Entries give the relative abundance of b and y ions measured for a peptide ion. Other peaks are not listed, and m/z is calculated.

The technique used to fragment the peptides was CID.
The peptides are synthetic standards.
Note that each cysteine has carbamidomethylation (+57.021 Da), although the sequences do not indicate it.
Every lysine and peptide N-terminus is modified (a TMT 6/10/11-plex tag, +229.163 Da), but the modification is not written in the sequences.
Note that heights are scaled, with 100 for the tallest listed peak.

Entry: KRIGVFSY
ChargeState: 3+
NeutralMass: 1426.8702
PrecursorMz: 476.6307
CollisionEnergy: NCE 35
mz_values: [182.081,269.113,372.268,416.182,428.810,457.321,506.855,572.271,580.389,623.905]
intensity_values: [35,29,6,100,6,13,32,77,94,77]
annotation: ["y1","y2","b2^2+","y3","b3^2+","b4^2+","b5^2+","y5","b6^2+","b7^2+"]

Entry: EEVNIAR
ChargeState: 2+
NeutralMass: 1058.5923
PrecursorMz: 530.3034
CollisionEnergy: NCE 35
mz_values: [175.119,237.145,246.156,286.679,359.240,473.283,488.255,572.352,587.324,701.367,814.451,885.488]
intensity_values: [34,1,4,1,28,15,48,40,21,100,58,71]
annotation: ["y1","y4^2+","y2","y5^2+","y3","y4","b2","y5","b3","b4","b5","b6"]

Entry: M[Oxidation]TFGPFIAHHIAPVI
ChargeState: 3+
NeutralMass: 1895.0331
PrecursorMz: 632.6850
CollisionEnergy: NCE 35
mz_values: [328.223,399.260,559.329,607.856,624.326,682.343,692.855,749.397,784.916,786.462,857.499,882.977,926.464]
intensity_values: [8,2,2,2,2,1,7,15,100,5,1,17,1]
annotation: ["y3","y4","y10^2+","y11^2+","b9^2+","b4","b10^2+","b11^2+","b12^2+","y7","y8","b14^2+","b6"]

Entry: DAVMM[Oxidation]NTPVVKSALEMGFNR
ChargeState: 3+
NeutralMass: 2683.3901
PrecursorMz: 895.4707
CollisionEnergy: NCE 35
mz_values: [345.197,416.234,515.303,624.292,646.343,838.971,866.419,874.478,946.517,1024.488,1031.060,1085.555,1170.607,1255.646]
intensity_values: [2,1,2,1,1,3,1,100,1,2,1,1,1,2]
annotation: ["b1","b2","b3","y5","b4","y13^2+","y7","b12^2+","y15^2+","y9","b15^2+","y17^2+","y19^2+","b19^2+"]

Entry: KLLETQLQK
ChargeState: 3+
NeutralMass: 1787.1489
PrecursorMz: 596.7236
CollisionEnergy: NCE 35
mz_values: [294.218,309.213,350.760,376.276,407.302,423.766,471.823,488.287,504.334,522.347,544.829,586.376,617.418,642.918,700.512,706.948,745.477,813.596,846.525,942.639,975.567,1043.687,1088.651,1171.745,1201.735,1284.829]
intensity_values: [11,1,21,38,46,1,100,4,68,32,2,55,56,87,4,41,16,6,29,11,13,5,4,3,3,2]
annotation: ["b1^2+","y3^2+","b2^2+","y1","b3^2+","y5^2+","b4^2+","y6^2+","y2","b5^2+","y7^2+","b6^2+","y3","b7^2+","b2","b8^2+","y4","b3","y5","b4","y6","b5","y7","b6","y8","b7"]

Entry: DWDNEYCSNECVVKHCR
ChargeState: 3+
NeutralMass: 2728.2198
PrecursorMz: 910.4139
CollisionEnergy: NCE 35
mz_values: [335.150,345.197,415.237,464.771,472.209,514.305,531.276,594.321,646.303,658.842,715.863,759.379,760.346,829.466,839.395,889.389,920.926,928.535,985.448,1027.603,1042.469,1052.452,1099.983,1129.517,1187.634,1193.022,1198.046,1212.483,1278.061,1299.515,1316.677,1413.558,1517.751,1542.600]
intensity_values: [3,26,5,3,10,5,6,15,44,11,5,15,15,18,34,100,6,10,10,10,55,11,3,19,6,39,10,18,26,5,2,3,3,6]
annotation: ["y2","b1","y4^2+","y5^2+","y3","y6^2+","b2","y7^2+","b3","y8^2+","y9^2+","y10^2+","b4","y4","y11^2+","b5","y12^2+","y5","y13^2+","y6","y14^2+","b6","y15^2+","b14^2+","y7","y16^2+","b15^2+","b7","b16^2+","b8","y8","b9","y10","b10"]

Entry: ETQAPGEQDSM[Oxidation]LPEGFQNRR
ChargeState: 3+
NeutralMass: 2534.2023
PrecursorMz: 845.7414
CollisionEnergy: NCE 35
mz_values: [389.209,502.257,558.799,588.319,659.356,675.833,777.411,797.376,938.934,942.473,1185.558]
intensity_values: [67,22,11,22,78,67,11,22,11,33,100]
annotation: ["y6^2+","y8^2+","y9^2+","b3","b4","y11^2+","y6","y13^2+","y16^2+","b7","b9"]

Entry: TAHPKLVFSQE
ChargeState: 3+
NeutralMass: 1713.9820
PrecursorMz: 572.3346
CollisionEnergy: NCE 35
mz_values: [270.161,276.119,331.218,363.151,402.255,497.316,510.219,539.314,540.319,553.858,588.845,603.392,609.288,657.374,676.926,692.893,720.442,722.372,784.472]
intensity_values: [3,4,2,8,36,20,15,32,17,59,21,100,4,7,65,2,11,9,11]
annotation: ["b3^2+","y2","b1","y3","b2","b5^2+","y4","b3","y7^2+","b6^2+","y8^2+","b7^2+","y5","y9^2+","b8^2+","y10^2+","b9^2+","y6","b10^2+"]

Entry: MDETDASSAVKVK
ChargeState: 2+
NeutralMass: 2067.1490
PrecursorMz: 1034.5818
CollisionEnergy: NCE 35
mz_values: [376.276,475.344,476.238,545.373,588.889,605.280,624.408,706.328,732.445,796.967,821.355,832.602,846.948,854.480,892.392,931.670,979.424,1002.708,1066.456,1089.740,1137.493,1176.772,1236.562,1247.809,1362.836,1463.883,1592.926,1593.819,1692.888,1707.953]
intensity_values: [32,19,30,3,5,16,35,5,11,65,100,41,51,19,14,16,22,43,5,16,14,24,19,86,14,22,30,22,35,8]
annotation: ["y1","y2","b2","y6^2+","y7^2+","b3","y8^2+","b4","y10^2+","y11^2+","b5","y3","b12^2+","y12^2+","b6","y4","b7","y5","b8","y6","b9","y7","b10","y8","y9","y10","y11","b11","b12","y12"]